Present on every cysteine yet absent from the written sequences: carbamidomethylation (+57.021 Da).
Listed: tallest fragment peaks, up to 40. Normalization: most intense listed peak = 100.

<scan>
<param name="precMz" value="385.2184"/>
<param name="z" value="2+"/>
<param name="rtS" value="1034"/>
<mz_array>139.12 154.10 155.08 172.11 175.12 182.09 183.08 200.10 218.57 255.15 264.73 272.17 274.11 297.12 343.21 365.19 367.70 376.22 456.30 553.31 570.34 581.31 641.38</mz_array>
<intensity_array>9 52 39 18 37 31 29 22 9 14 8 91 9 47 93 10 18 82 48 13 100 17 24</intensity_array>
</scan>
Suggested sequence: QANLAPR
ID confidence: firm
Theoretical neutral mass: 768.4242 Da
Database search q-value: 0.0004
Source protein: Protein PRRC2C-like (LOC113493000, A0A7E5VE28)
Protein positions: 1367-1373
Organism: Trichoplusia ni
Stretches of unproven order: none
Explained peaks: a2 (172.11) | y1 (175.12) | b2-H2O (182.09) | b2-NH3 (183.08) | b2 (200.10) | y2-NH3 (255.15) | y2 (272.17) | b3-NH3 (297.12) | y3 (343.21) | prec-H2O²⁺ (376.22) | y4 (456.30) | y5-NH3 (553.31) | y5 (570.34) | y6 (641.38)

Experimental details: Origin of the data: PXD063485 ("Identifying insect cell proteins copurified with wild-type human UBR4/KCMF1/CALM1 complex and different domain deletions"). Taxon: Trichoplusia ni. The sample: strain: High Five cells; material: purified recombinant human UBR4/KCMF1/CALM1 complex with copurified insect proteins; extract: HisTrap affinity and size-exclusion purification. Digestion of the proteins employed trypsin. Acquisition details: instrument Orbitrap Exploris 480, fragmentation HCD.